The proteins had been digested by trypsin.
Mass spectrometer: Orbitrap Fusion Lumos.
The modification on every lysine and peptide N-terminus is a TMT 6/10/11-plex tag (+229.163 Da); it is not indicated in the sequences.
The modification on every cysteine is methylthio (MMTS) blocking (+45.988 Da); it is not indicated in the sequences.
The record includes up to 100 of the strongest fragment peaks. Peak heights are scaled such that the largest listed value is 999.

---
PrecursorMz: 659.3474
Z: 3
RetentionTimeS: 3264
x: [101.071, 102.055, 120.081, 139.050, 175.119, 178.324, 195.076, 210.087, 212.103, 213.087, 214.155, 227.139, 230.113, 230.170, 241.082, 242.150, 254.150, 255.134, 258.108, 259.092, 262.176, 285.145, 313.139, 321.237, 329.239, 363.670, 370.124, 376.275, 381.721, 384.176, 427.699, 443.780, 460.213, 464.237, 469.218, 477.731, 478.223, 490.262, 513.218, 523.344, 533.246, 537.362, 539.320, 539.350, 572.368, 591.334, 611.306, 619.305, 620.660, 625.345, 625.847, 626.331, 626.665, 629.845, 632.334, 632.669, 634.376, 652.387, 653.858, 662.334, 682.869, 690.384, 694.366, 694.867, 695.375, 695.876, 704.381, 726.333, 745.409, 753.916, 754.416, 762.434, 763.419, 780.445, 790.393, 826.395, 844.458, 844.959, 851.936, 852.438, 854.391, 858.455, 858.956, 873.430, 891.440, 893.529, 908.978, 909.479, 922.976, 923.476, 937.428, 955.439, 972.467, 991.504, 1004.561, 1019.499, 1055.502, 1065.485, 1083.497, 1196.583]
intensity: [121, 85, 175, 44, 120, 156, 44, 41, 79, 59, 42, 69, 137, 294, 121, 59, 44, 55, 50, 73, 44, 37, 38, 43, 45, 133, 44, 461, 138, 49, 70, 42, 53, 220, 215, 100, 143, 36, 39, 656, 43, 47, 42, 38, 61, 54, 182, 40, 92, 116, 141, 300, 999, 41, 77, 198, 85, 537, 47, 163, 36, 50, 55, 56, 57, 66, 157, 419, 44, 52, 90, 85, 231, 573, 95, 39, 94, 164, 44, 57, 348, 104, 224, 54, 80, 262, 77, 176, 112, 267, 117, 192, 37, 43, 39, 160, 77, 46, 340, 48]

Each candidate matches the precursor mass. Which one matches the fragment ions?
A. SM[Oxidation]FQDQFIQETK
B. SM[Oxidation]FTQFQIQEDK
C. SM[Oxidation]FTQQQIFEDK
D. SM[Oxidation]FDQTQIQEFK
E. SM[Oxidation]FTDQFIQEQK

Result: D, SM[Oxidation]FDQTQIQEFK.

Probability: 0.99
Assignments:
- 523.344: y2
- 780.445: y4
- 652.387: y3
- 376.275: y1
- 726.333: b4
- 854.391: b5
- 1083.497: b7
- 230.170: intact tag
- 893.529: y5
- 763.419: y4-NH3
- 464.237: b2
- 955.439: b6
- 611.306: b3
- 120.081: immonium F
- 662.334: b4-CH4SO
- 1019.499: b7-CH4SO
- 625.847: y8^2+
- 381.721: y4-H2O^2+
- 230.113: QT internal
- 101.071: immonium Q
- 937.428: b6-H2O
- 790.393: b5-CH4SO
- 102.055: immonium E
- 762.434: y4-H2O
- 634.376: y3-H2O
- 891.440: b6-CH4SO
- 212.103: QT-H2O internal
- 1055.502: a7
- 242.150: QI internal
- 258.108: QE internal
- 1196.583: b8
- 1065.485: b7-H2O
- 262.176: y2^2+
- 214.155: QI-CO internal
- 1004.561: y6-NH3
- 826.395: a5